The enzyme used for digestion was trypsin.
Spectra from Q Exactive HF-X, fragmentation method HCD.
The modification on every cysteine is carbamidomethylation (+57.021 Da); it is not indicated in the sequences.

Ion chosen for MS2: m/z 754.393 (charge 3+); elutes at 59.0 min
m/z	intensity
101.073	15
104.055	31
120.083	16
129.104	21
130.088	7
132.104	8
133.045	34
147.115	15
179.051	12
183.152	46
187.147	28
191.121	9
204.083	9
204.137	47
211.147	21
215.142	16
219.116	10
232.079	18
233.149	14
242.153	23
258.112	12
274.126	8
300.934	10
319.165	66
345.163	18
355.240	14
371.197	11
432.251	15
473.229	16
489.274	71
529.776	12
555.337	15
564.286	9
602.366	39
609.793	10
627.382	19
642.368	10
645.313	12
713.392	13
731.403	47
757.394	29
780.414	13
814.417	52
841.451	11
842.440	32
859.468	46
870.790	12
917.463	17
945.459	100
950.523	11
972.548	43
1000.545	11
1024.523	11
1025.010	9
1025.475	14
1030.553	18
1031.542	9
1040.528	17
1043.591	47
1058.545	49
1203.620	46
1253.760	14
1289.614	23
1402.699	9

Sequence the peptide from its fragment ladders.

Taking the precursor at m/z 754.393 with its charge of 3+, we get a neutral mass of 2260.157 Da.

We read the y series from the C-terminus, starting from water plus a proton (19.018):
y1 147.115: +128.097 = K
y2 204.137: +57.022 = G
y3 319.165: +115.028 = D
y4 432.251: +113.086 = L/I
y5 489.274: +57.023 = G
y7 731.403: +242.129 = possibly E + L/I, or K + N
y8 859.468: +128.065 = Q
y9 972.548: +113.080 = L/I
y10 1043.591: +71.043 = A
y11 1203.620: +160.029 = C(+57.02)
Mass difference, last y ion to MH+: 1057.54 = a stretch that the mass alone does not identify

The b ladder begins at 1.007 (a proton) and is read from the N-terminus:
b 555.337: +554.330 = a stretch that the mass alone does not identify
b 642.368: +87.031 = S
b 757.394: +115.026 = tentatively D
b 814.417: +57.023 = G
b 945.459: +131.042 = M
b 1058.545: +113.086 = L/I
b 1289.614: +231.069 = possibly A + C(+57.02)
b 1402.699: +113.085 = L/I

The steps fix <gap 554.330>S<gap 115.026>GMLCALQ<gap 242.129>GLDGK, where a mass stands for residues that they leave open. Leu and Ile weigh the same, so both are written L.

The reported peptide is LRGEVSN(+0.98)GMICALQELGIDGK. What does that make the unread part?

554.330: LRGEV, 554.318 by calculation
115.026: N(+0.98), 115.027 by calculation
242.129: EL, 242.127 by calculation
The peptide's calculated mass is 2260.119 Da.

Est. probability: 99%
Explained peaks: b9 at 945.459, y5 at 489.274, y3 at 319.165, b8 at 814.417, b10 at 1058.545, y7 at 731.403, y2 at 204.137, y10 at 1043.591, y11 at 1203.620, y8 at 859.468, y9 at 972.548, immonium C(cam) at 133.045, y8-17 at 842.440, immonium M at 104.055, b7 at 757.394, internal LQ at 242.153, b12 at 1289.614, y1-18 at 129.104, a10 at 1030.553, internal ICA at 345.163, internal CA at 232.079, b10-18 at 1040.528, a9 at 917.463, b9(2+) at 473.229, b5 at 555.337, y4 at 432.251, y1 at 147.115, immonium Q at 101.073, y7-18 at 713.392, b10(2+) at 529.776, b12(2+) at 645.313, internal QE at 258.112, internal LQE at 371.197, y8-18 at 841.451, b6 at 642.368, b11(2+) at 609.793, internal CA-28 at 204.083, b13 at 1402.699, internal IC at 274.126, y1-17 at 130.088